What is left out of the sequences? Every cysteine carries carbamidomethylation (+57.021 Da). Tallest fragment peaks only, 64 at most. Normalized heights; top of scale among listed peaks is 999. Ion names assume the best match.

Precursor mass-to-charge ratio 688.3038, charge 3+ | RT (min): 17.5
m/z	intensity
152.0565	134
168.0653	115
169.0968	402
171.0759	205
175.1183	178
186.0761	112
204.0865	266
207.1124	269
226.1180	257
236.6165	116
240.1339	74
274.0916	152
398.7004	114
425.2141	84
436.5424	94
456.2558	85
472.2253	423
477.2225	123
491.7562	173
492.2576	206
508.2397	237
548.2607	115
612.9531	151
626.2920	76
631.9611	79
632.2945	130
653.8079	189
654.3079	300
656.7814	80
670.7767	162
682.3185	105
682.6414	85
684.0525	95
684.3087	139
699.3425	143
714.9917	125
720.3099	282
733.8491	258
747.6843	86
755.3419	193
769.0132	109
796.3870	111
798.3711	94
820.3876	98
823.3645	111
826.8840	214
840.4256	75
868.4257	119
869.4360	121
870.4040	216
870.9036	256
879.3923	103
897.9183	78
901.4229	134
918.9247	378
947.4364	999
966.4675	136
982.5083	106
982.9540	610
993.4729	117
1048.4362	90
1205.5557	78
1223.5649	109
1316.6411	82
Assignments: y1 175.1183, y4 477.2225, y10(2+) 508.2397, y5 548.2607, b11 1048.4362
Candidate: GSYGSTAHASEPGGQQAAACR - tentative
Precursor neutral mass: 2061.890 Da

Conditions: For digestion, trypsin was used. Precursors were fragmented using HCD.